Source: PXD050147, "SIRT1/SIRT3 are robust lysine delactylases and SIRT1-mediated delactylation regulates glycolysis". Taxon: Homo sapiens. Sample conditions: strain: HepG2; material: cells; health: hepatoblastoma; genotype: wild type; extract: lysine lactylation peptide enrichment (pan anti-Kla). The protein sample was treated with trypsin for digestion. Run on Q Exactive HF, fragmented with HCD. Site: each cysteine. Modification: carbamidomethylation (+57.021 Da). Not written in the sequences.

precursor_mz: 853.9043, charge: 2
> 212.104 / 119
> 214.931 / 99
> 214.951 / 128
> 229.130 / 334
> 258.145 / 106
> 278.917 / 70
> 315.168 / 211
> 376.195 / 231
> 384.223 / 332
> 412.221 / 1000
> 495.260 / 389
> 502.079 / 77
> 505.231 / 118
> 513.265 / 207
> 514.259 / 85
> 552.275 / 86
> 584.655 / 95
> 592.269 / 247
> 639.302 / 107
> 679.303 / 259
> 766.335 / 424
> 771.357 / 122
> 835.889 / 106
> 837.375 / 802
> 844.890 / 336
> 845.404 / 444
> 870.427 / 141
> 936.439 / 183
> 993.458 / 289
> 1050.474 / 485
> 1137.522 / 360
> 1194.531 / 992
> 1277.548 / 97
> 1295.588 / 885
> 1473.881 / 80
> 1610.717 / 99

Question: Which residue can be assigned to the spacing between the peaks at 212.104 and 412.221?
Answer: The separation is 200.117, consistent with lysine (K) with lactylation at residue mass 200.116.

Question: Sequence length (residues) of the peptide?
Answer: 18 residues in total.

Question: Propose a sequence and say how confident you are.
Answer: PGGK(lac)TGSGGVASSSESNR
Estimated probability: 90%
Competing matches: none close

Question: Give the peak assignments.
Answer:
  376.20 y3+ +SNR
  505.23 y4+ +E
  592.27 y5+ +S
  679.30 y6+ +S
  766.34 y7+ +S
  837.38 y8+ +A
  936.44 y9+ +V
  993.46 y10+ +G
  1050.47 y11+ +G
  1137.52 y12+ +S
  1194.53 y13+ +G
  1295.59 y14+ +T
  212.10 b3+ +PGG
  412.22 b4+ +K(lac)
  513.27 b5+ +T
  771.36 b9+
  870.43 b10+ +V
  1277.55 y14-H2O+
  495.26 b5-H2O+
  552.28 b6-H2O+
  639.30 b7-H2O+
  384.22 a4+
  844.89 parent-H2O++
  845.40 parent-NH3++
  258.15 int GK(lac)
  315.17 int GGK(lac)

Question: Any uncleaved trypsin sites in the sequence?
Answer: No site was missed.

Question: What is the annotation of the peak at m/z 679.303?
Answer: mz=679.303; ion=y6+; description=the last 6 residues (SSESNR), charge 1+